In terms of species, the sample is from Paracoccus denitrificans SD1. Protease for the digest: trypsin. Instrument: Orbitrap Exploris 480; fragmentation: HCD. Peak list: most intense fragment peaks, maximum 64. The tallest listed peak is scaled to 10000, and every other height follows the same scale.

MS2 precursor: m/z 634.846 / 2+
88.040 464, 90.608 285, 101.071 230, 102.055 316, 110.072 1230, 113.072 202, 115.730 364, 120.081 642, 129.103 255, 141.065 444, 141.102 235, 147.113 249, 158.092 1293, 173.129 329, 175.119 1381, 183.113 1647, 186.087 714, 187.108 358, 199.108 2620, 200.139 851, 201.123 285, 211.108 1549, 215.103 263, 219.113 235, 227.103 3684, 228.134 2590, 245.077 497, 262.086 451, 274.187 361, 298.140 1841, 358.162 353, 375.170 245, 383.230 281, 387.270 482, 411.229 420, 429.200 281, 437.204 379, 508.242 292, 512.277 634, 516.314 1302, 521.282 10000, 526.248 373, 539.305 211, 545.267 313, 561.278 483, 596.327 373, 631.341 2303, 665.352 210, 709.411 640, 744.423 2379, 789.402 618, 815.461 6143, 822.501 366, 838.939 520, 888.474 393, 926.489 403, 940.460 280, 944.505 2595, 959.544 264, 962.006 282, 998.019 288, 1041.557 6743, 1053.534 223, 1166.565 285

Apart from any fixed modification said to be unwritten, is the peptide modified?
No.

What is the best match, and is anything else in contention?
1) LNPEALDELVR (0.99)

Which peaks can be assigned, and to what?
ion	m/z
immonium D	88.04
immonium E	102.06
y1-NH3	158.09
y1	175.12
int PE-CO	199.11
a2	200.14
b2-NH3	211.11
int PE	227.10
b2	228.13
int DE	245.08
y2	274.19
int PEA	298.14
int LDE	358.16
y3	387.27
int EALD	429.20
b4-NH3	437.20
b5-NH3	508.24
y9-H2O^2+	512.28
y4	516.31
y9^2+	521.28
int PEALD	526.25
y5	631.34
y6	744.42
y7	815.46
y8-H2O	926.49
y8	944.51
y9	1041.56

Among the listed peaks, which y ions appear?
y1, y2, y3, y4, y5, y6, y7, y8 and y9.